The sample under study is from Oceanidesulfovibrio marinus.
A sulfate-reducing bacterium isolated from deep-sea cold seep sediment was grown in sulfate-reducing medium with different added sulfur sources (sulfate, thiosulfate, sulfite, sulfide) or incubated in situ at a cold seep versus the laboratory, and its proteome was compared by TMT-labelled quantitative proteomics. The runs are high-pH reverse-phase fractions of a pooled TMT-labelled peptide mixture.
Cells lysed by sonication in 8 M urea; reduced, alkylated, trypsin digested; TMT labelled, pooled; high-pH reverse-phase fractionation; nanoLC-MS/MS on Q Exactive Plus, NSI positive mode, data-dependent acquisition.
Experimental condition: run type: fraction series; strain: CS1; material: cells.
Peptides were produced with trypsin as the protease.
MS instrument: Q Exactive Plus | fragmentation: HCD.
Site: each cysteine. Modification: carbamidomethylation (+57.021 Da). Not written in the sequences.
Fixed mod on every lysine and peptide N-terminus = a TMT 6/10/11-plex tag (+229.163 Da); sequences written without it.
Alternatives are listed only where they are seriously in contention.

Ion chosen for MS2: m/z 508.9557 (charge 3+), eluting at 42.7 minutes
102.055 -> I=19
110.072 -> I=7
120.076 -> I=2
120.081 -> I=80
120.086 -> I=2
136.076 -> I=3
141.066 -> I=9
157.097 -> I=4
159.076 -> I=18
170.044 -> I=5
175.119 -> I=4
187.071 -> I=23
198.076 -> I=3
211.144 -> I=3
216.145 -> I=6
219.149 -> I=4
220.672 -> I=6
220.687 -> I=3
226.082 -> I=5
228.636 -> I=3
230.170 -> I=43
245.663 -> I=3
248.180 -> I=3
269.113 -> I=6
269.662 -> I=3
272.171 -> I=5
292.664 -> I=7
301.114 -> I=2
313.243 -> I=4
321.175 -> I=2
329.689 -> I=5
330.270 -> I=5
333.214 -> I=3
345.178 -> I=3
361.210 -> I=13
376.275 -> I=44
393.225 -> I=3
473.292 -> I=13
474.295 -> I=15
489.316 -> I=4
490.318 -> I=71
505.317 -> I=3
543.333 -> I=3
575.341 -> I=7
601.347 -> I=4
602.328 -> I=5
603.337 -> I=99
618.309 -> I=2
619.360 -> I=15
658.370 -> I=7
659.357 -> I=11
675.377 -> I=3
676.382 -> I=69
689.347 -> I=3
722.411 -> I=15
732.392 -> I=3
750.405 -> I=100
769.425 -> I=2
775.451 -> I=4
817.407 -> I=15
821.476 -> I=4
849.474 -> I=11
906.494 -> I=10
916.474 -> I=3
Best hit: MLEFVGENK (prob. 99%)
Share of listed intensity explained: 83%; Bonds covered: 8 of 8; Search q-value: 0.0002; Organism: Oceanidesulfovibrio marinus
Peaks accounted for:
102.055  imm. E
120.081  imm. F
157.097  VG internal
159.076  GE-CO internal
187.071  GE internal
230.170  whole tag
245.663  y2++
301.114  GEN internal
329.689  y4-H2O++
333.214  a1+
361.210  b1+
376.275  y1+
473.292  y2-NH3+
474.295  b2+
490.318  y2+
575.341  a3+
601.347  y3-H2O+
602.328  y3-NH3+
603.337  b3+
619.360  y3+
658.370  y4-H2O+
659.357  y4-NH3+
676.382  y4+
722.411  a4+
732.392  b4-H2O+
750.405  b4+
775.451  y5+
821.476  a5+
849.474  b5+
906.494  b6+